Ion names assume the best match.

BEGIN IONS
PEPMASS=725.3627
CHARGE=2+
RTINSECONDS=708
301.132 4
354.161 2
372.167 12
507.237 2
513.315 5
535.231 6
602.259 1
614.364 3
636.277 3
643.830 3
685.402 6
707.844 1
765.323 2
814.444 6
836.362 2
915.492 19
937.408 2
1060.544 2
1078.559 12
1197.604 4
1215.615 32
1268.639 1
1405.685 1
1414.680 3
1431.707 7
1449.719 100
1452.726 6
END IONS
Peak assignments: 513.32: y5, 614.36: y6 +T, 685.40: y7 +A, 814.44: y8 +Q[+0.9840], 915.49: y9 +T, 1078.56: y10 +Y, 1215.62: y11 +H, 643.83: y12^2 +A, 372.17: b3 +YAH, 535.23: b4 +Y, 636.28: b5 +T, 765.32: b6 +Q[+0.9840], 836.36: b7 +A, 937.41: b8 +T, 1060.54: y10-18, 1197.60: y11-18, 1268.64: y12-18, 354.16: b3-18, 507.24: a4, 1449.72: parent, 301.13: internal HY
Potential peptides:
* YAHYTQ[+0.9840]ATPIAGR - 0.99
PTMs: deamidation on Q6 | Molecular formula: C65H96N18O20 | Calculated monoisotopic mass: 1448.7048 Da | Precursor error: +4.1 ppm | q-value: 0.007 | Observed mass: 1448.711 Da

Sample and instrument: The enzyme used for digestion was trypsin. Note that the instrument was timsTOF Pro.